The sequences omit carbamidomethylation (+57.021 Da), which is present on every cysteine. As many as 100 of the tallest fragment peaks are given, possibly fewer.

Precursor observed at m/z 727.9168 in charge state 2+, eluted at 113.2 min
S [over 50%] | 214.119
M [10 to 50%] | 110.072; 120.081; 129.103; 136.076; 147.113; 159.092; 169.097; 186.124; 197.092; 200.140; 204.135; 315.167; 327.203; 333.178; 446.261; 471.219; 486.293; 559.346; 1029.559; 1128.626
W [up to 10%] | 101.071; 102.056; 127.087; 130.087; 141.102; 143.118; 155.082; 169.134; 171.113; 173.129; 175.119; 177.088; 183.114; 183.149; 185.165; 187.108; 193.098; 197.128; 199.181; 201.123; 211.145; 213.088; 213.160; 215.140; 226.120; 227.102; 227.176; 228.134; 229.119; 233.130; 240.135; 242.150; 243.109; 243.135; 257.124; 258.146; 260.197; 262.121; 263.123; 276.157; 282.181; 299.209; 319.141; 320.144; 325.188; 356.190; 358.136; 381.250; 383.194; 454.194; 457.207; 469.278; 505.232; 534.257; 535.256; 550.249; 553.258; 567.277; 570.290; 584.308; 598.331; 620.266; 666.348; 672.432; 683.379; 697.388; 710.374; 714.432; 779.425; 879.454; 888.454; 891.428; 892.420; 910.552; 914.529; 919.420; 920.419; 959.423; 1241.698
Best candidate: VNIVDNQLIIEGK (confidence 99%)
Modified residues: none; Monoisotopic mass: 1453.8140 Da; Precursor mass error: +3.4 ppm; Backbone bonds with an ion: 10 of 12; From protein: SHSP domain-containing protein (hsp-17, Q20660); Protein positions: 73-85; Organism: Caenorhabditis elegans; Order not shown by the fragments: V1-N2, N6-Q7
Identified fragments: {"147.11": "y1", "204.14": "y2", "333.18": "y3", "446.26": "y4", "559.35": "y5", "672.43": "y6", "914.53": "y8", "1029.56": "y9", "1128.63": "y10", "214.12": "b2", "327.20": "b3", "129.10": "y1-H2O", "130.09": "y1-NH3", "187.11": "y2-NH3", "315.17": "y3-H2O", "197.09": "b2-NH3", "879.45": "b8-NH3", "186.12": "a2", "299.21": "a3", "185.17": "internal IV-CO", "199.18": "internal LI-CO", "200.14": "internal NI-CO", "213.16": "internal IV", "215.14": "internal IE-CO", "227.18": "internal LI", "228.13": "internal NI", "242.15": "internal QL", "243.11": "internal NQ", "243.14": "internal IE", "358.14": "internal DNQ", "457.21": "internal VDNQ", "469.28": "internal NQLI", "471.22": "internal DNQL", "101.07": "immonium Q", "102.06": "immonium E"}

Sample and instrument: The study covers Caenorhabditis elegans and Homo sapiens. The proteins were cleaved with trypsin. For these measurements the instrument was Q Exactive HF and fragmentation was done by HCD.